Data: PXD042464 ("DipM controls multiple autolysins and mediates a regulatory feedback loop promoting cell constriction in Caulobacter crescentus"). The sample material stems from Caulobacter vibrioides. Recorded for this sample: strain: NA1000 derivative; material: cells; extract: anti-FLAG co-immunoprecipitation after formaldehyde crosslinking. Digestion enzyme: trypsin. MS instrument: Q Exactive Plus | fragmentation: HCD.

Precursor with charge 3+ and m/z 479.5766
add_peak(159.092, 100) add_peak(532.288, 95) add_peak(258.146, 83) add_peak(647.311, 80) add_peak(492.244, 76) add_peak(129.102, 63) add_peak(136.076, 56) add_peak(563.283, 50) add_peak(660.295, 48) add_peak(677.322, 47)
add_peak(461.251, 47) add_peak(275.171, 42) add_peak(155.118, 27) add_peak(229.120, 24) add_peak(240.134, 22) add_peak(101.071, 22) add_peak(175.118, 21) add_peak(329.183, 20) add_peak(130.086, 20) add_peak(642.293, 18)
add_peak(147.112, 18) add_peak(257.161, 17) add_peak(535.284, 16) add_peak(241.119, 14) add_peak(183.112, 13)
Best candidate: KEAYANLDAWQK
Certainty: very high, 99%
Modified residues: none; Elemental formula: C65H97N17O20; Monoisotopic mass: 1435.7096 Da; Matched intensity: 92%; Backbone bonds with an ion: 10 of 11; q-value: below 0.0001; From protein: Acetyl-coenzyme A carboxylase carboxyl transferase subunit alpha (accA, B8H2N7); Taxon: Caulobacter vibrioides; Neutral mass: 1435.708 Da; Order not fixed by the main ion series: K1-E2
Fragment assignments: 101.071 is immonium Q, 129.102 is y1-H2O, 130.086 is y1-NH3, 136.076 is immonium Y, 147.112 is y1, 159.092 is immonium W, 229.120 is int(LD), 240.134 is b2-H2O, 241.119 is b2-NH3, 257.161 is y2-H2O, 258.146 is b2, 275.171 is y2, 329.183 is b3, 461.251 is y3, 492.244 is b4, 532.288 is y4, 535.284 is a5, 563.283 is b5, 647.311 is y5, 660.295 is b6-NH3, 677.322 is b6